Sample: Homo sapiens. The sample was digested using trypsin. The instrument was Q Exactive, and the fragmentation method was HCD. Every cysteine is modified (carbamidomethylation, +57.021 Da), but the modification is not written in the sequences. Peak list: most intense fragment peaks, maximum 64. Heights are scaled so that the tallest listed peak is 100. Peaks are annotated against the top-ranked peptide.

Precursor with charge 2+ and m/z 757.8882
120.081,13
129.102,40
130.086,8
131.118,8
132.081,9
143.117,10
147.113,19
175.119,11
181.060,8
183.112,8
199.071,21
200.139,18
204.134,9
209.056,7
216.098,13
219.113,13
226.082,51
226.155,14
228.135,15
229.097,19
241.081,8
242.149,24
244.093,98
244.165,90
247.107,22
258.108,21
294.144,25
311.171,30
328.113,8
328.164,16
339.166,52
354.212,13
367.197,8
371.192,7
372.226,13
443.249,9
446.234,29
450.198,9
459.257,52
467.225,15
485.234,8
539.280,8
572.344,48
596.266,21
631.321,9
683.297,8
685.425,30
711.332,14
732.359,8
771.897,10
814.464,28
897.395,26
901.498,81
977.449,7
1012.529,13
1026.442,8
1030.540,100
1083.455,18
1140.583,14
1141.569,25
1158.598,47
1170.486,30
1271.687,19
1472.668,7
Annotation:
  147.113 y1
  244.165 y2
  372.226 y3
  459.257 y4
  572.344 y5
  685.425 y6
  814.464 y7
  901.498 y8
  1030.540 y9
  1158.598 y10
  1271.687 y11
  244.093 b2
  485.234 b4
  129.102 y1-18
  130.086 y1-17
  226.155 y2-18
  354.212 y3-18
  1012.529 y9-18
  1140.583 y10-18
  1141.569 y10-17
  226.082 b2-18
  339.166 b3-18
  467.225 b4-18
  596.266 b5-18
  683.297 b6-18
  216.098 a2
  200.139 internal-NL-28
  228.135 internal-NL
  242.149 internal-LQ
  258.108 internal-QE
  371.192 internal-LQE
  443.249 internal-SEIL
Peptide call: ENLQESEILSQPK (confidence 0.99)
PTMs: none
Chemical formula: C64H107N17O25
Mass error: -0.4 ppm
Matched intensity: 70%
Cleavages seen: 11 of 12
From protein: Partner and localizer of BRCA2 (PALB2, Q86YC2)
Protein's organism: Homo sapiens
Residues whose order the peaks leave open: E1-N2